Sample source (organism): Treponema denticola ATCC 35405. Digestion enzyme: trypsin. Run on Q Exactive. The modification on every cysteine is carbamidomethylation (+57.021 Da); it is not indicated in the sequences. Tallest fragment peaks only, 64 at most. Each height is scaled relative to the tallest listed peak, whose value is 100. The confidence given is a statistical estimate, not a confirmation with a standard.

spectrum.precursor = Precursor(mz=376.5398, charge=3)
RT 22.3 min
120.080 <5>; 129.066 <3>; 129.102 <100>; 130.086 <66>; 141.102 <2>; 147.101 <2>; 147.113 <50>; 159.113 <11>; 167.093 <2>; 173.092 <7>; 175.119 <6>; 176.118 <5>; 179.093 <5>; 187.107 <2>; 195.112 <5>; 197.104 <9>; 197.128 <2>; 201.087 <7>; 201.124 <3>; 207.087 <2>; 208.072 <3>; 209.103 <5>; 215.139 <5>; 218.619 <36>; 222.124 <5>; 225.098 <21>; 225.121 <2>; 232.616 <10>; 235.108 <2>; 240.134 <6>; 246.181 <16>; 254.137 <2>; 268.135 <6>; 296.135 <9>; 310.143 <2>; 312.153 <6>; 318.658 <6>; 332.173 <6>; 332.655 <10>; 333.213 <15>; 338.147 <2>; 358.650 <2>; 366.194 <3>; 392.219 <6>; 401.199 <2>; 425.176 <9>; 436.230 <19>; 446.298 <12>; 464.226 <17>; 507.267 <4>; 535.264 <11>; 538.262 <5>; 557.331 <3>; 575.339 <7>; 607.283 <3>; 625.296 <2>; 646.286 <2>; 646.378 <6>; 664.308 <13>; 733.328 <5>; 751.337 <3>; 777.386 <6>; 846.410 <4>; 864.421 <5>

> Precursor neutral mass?
1126.598 Da, found by subtracting 1.00728 from the m/z and multiplying the difference by 3.

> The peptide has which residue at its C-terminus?
Lysine (K).

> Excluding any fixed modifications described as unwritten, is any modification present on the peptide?
No modification to report.

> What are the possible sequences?
EKSHAELSVK [firm, 99%]

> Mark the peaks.
147.11 [y1], 246.18 [y2], 333.21 [y3], 446.30 [y4], 575.34 [y5], 646.38 [y6], 392.22 [y7²⁺], 173.09 [b3²⁺], 129.10 [y1-H2O], 130.09 [y1-NH3], 215.14 [y4-NH3²⁺], 557.33 [y5-H2O], 240.13 [b2-H2O], 464.23 [b4-H2O], 232.62 [b4-H2O²⁺], 535.26 [b5-H2O], 268.14 [b5-H2O²⁺], 664.31 [b6-H2O], 332.66 [b6-H2O²⁺], 777.39 [b7-H2O], 864.42 [b8-H2O], 159.11 [int. SV-CO], 187.11 [int. SV], 197.10 [int. SH-CO], 201.09 [int. AE], 201.12 [int. LS], 207.09 [int. SH-H2O], 209.10 [int. HA], 225.10 [int. SH], 296.14 [int. SHA], 338.15 [int. HAE], 425.18 [int. SHAE]

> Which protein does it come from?
Trigger factor (tig, Q73M39), residues 11 to 20.